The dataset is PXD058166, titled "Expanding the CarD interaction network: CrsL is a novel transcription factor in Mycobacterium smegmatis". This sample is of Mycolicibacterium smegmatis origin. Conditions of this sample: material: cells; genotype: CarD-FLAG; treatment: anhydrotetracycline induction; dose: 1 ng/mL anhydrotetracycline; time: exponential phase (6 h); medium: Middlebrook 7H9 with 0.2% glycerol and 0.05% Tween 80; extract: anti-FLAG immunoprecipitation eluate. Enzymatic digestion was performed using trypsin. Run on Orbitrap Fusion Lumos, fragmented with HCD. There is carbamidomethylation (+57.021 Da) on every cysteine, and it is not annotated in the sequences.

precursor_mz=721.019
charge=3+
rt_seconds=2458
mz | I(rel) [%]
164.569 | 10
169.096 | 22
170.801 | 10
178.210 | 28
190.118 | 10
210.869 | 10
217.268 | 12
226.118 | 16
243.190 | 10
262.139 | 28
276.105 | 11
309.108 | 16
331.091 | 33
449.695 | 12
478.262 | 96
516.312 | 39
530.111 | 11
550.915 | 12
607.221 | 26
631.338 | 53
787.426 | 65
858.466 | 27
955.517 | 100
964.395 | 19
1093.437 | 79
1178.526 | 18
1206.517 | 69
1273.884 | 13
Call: VFSREDDDELPAGVN(+0.98)ELVR
Reliability: strong
Modifications: deamidation on N15
Theoretical neutral mass: 2160.0335 Da
Explained intensity: 70%
From protein: DNA-directed RNA polymerase subunit beta (rpoB, P60281)
Taxon: Mycolicibacterium smegmatis
Residues whose order the peaks leave open: V1-D8, G13-V14, E16-R19
Matched peaks: 516.312 [y_4], 631.338 [y_5 +N(+0.98)], 787.426 [y_7 +GV], 858.466 [y_8 +A], 955.517 [y_9 +P], 478.262 [y_9(2+)], 964.395 [b_8], 1093.437 [b_9 +E], 1206.517 [b_10 +L], 1178.526 [a_10], 169.096 [int(PA)], 226.118 [int(PAG)]